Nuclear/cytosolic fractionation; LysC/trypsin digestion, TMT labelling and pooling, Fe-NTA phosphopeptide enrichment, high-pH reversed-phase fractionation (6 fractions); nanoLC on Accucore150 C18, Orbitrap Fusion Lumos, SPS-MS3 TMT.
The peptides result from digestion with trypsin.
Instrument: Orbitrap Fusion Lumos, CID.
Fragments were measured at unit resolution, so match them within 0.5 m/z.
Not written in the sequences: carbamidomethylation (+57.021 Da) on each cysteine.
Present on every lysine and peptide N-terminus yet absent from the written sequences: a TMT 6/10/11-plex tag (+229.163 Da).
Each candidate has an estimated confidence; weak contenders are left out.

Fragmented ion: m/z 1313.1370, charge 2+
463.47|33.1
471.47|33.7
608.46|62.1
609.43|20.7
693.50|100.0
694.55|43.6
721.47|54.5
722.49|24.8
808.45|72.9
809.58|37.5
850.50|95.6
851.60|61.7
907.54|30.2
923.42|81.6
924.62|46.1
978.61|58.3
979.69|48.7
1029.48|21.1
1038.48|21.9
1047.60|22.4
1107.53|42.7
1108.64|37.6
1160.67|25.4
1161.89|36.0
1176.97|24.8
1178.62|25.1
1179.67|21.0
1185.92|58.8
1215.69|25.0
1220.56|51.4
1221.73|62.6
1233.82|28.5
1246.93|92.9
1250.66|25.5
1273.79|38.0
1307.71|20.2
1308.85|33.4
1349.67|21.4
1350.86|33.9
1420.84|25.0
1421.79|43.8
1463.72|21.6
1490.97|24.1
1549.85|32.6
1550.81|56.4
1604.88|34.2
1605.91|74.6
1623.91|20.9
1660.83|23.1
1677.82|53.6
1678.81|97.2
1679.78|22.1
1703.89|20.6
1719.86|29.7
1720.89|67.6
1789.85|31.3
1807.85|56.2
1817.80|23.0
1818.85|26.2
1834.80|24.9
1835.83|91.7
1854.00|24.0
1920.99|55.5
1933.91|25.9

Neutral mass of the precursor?
Result 2624.259 Da; calc: (m/z − 1.00728) × 2.

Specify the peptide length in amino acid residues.
19 residues long.

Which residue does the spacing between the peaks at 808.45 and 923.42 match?
Observed 114.97, residue mass 115.03, matched to aspartate (D).

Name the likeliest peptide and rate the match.
QLHLEGASLELS[Phospho]DDDTESK
Estimated confidence: 0.99

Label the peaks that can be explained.
693.50 is y4, 850.50 is b5, 923.42 is y6, 808.45 is y5, 608.46 is b3, 851.60 is b5 iso1, 978.61 is b7, 721.47 is b4, 1677.82 is y14-98, 1220.56 is y9-98, 694.55 is y4 iso1, 1107.53 is y8-98, 1108.64 is y8-98 iso1, 809.58 is y5 iso1, 1604.88 is b13-98, 471.47 is b2, 463.47 is y2, 1549.85 is y12-98, 907.54 is b6, 1719.86 is b14-98, 1818.85 is b14 iso1, 1160.67 is b9-18, 1178.62 is b9, 1420.84 is b11, 1834.80 is b15-98, 722.49 is b4 iso1, 1817.80 is b14, 1047.60 is b8-18, 1038.48 is y7, 1349.67 is y10-98, 1029.48 is y17-98^2+, 1179.67 is b9 iso1, 609.43 is b3 iso1, 1307.71 is b10